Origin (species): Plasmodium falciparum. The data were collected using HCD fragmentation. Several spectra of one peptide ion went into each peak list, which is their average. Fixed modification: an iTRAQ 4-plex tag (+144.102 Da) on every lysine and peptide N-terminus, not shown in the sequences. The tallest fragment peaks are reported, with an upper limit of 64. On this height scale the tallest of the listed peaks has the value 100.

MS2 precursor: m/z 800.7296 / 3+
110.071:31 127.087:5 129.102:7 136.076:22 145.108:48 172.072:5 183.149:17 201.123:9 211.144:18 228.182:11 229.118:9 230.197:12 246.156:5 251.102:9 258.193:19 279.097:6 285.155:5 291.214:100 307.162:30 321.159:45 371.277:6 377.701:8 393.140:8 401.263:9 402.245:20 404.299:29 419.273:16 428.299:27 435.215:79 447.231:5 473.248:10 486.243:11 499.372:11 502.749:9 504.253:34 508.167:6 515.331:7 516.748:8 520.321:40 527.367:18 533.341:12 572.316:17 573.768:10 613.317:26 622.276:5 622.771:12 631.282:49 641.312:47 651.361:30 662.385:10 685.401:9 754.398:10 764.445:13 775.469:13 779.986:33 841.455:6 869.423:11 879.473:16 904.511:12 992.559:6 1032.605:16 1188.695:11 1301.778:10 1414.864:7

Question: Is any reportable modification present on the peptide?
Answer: No modification to report.

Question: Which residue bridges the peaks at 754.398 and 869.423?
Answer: Taking the difference yields 115.025, in agreement with aspartate (D), residue mass 115.027.

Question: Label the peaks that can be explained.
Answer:
| m/z | ion |
|---|---|
| 291.21 | y1 +K |
| 419.27 | y2 +Q |
| 520.32 | y3 +T |
| 651.36 | y4 +M |
| 764.45 | y5 +I |
| 879.47 | y6 +D |
| 992.56 | y7 +L |
| 246.16 | b1 +T |
| 447.23 | b3 +NS |
| 504.25 | b4 +G |
| 641.31 | b5 +H |
| 321.16 | b5^2+ |
| 754.40 | b6 +I |
| 377.70 | b6^2+ |
| 869.42 | b7 +D |
| 435.22 | b7^2+ |
| 516.75 | b8^2+ +Y |
| 573.77 | b9^2+ +N |
| 631.28 | b10^2+ +D |
| 401.26 | y2-H2O |
| 402.25 | y2-NH3 |
| 486.24 | b4-H2O |
| 622.28 | b10-H2O^2+ |
| 622.77 | b10-NH3^2+ |
| 613.32 | a5 |
| 201.12 | internal ID-CO |
| 229.12 | internal ID |
| 251.10 | internal DY-CO |
| 279.10 | internal DY |
| 393.14 | internal DYN |
| 473.25 | internal LDIM |
| 508.17 | internal DYND |
| 110.07 | immonium H |
| 136.08 | immonium Y |
| 145.11 | cleaved tag |

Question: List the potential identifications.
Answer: TNSGHIDYNDFLDIMTQK, 0.99

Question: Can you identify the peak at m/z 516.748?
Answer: m/z: 516.748 | Ion: b8^2+ | Description: the first 8 residues (TNSGHIDY), charge 2+

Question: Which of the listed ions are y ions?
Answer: y1, y2, y3, y4, y5, y6 and y7.

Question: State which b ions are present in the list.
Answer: b1, b3, b4, b5, b6, b7, b8, b9 and b10.